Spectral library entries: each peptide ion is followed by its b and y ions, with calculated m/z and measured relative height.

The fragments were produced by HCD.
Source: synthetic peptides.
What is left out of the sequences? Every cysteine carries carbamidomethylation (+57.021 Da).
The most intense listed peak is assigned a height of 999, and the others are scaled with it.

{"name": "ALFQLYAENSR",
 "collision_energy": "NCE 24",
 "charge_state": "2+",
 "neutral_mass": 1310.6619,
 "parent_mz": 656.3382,
 "peaks": [[175.119, 20, "y1"], [185.128, 190, "b2"], [262.151, 40, "y2"], [332.197, 120, "b3"], [370.172, 10, "y6++"], [376.194, 90, "y3"], [460.255, 200, "b4"], [490.743, 80, "y8++"], [505.237, 170, "y4"], [564.278, 380, "y9++"], [573.340, 210, "b5"], [576.274, 450, "y5"], [620.820, 20, "y10++"], [736.403, 70, "b6"], [739.337, 999, "y6"], [807.440, 20, "b7"], [852.421, 639, "y7"], [936.483, 10, "b8"], [980.480, 280, "y8"], [1127.548, 170, "y9"]]}

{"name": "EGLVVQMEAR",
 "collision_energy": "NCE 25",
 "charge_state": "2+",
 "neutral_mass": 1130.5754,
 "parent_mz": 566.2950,
 "peaks": [[175.119, 30, "y1"], [187.071, 160, "b2"], [246.156, 90, "y2"], [300.155, 380, "b3"], [317.652, 20, "y5++"], [367.187, 70, "y6++"], [375.199, 100, "y3"], [399.224, 190, "b4"], [416.721, 50, "y7++"], [473.263, 40, "y8++"], [498.292, 50, "b5"], [506.239, 280, "y4"], [626.351, 20, "b6"], [634.298, 769, "y5"], [733.366, 999, "y6"], [832.435, 360, "y7"], [945.519, 20, "y8"], [1002.540, 10, "y9"]]}

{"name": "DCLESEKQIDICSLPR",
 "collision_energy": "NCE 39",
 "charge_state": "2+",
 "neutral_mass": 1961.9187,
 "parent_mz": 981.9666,
 "peaks": [[175.119, 160, "y1"], [272.172, 310, "y2"], [276.065, 969, "b2"], [385.256, 80, "y3"], [389.149, 240, "b3"], [472.288, 150, "y4"], [518.192, 60, "b4"], [632.318, 240, "y5"], [745.403, 999, "y6"], [860.429, 440, "y7"], [973.514, 420, "y8"], [990.420, 60, "b8"], [1101.572, 519, "y9"], [1229.667, 410, "y10"], [1358.710, 160, "y11"], [1445.742, 330, "y12"], [1574.784, 140, "y13"]]}

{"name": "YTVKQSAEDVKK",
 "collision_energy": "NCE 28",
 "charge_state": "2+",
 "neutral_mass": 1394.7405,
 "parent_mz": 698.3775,
 "peaks": [[147.113, 111, "y1"], [265.118, 111, "b2"], [275.208, 222, "y2"], [374.276, 222, "y3"], [516.788, 222, "y9++"], [566.322, 333, "y10++"], [616.846, 111, "y11++"], [689.383, 999, "y6"], [776.415, 222, "y7"], [904.473, 333, "y8"], [1022.479, 333, "b9"], [1032.568, 222, "y9"], [1121.547, 222, "b10"]]}

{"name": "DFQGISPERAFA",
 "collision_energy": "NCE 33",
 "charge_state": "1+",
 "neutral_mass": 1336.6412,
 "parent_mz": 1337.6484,
 "peaks": [[263.103, 20, "b2"], [391.161, 50, "b3"], [448.183, 240, "b4"], [464.262, 440, "y4"], [561.267, 60, "b5"], [648.299, 70, "b6"], [690.357, 170, "y6"], [777.389, 80, "y7"], [890.473, 40, "y8"], [947.495, 60, "y9"], [1030.495, 150, "b9"], [1075.553, 30, "y10"], [1101.532, 40, "b10"], [1222.621, 999, "y11"], [1248.601, 50, "b11"]]}

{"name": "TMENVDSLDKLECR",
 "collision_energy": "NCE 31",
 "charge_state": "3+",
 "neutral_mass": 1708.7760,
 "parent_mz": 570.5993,
 "peaks": [[175.119, 50, "y1"], [233.095, 200, "b2"], [335.150, 120, "y2"], [353.189, 30, "y5++"], [362.138, 20, "b3"], [410.703, 20, "y6++"], [464.192, 110, "y3"], [467.245, 30, "y7++"], [476.181, 10, "b4"], [510.761, 170, "y8++"], [568.274, 240, "y9++"], [577.276, 140, "y4"], [617.808, 190, "y10++"], [674.830, 370, "y11++"], [705.371, 110, "y5"], [739.351, 999, "y12++"], [804.871, 140, "y13++"], [820.398, 140, "y6"], [933.482, 50, "y7"], [1020.514, 110, "y8"], [1135.541, 150, "y9"], [1234.610, 20, "y10"]]}

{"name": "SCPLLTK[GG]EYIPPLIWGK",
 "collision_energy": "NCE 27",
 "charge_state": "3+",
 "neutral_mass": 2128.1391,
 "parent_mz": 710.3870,
 "peaks": [[147.113, 20, "y1"], [204.134, 30, "y2"], [248.070, 380, "b2"], [345.123, 20, "b3"], [357.221, 20, "y6++"], [390.214, 80, "y3"], [405.747, 519, "y7++"], [458.207, 50, "b4"], [462.289, 10, "y8++"], [503.298, 40, "y4"], [571.291, 60, "b5"], [603.795, 20, "b9++"], [616.382, 10, "y5"], [660.337, 10, "b10++"], [672.339, 40, "b6"], [713.434, 120, "y6"], [729.411, 20, "y11++"], [779.935, 40, "y12++"], [810.487, 999, "y7"], [836.477, 20, "y13++"], [914.476, 20, "b7"], [923.571, 80, "y8"], [941.545, 529, "y15++"], [1043.519, 30, "b8"], [1086.635, 50, "y9"], [1206.582, 70, "b9"], [1215.677, 40, "y10"], [1319.666, 60, "b10"]]}

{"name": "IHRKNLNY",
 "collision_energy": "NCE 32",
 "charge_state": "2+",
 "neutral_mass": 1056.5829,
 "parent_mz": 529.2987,
 "peaks": [[182.081, 440, "y1"], [251.150, 420, "b2"], [325.198, 509, "b5++"], [381.740, 360, "b6++"], [438.762, 999, "b7++"], [472.757, 979, "y7++"], [649.389, 440, "b5"], [762.473, 450, "b6"], [807.447, 490, "y6"]]}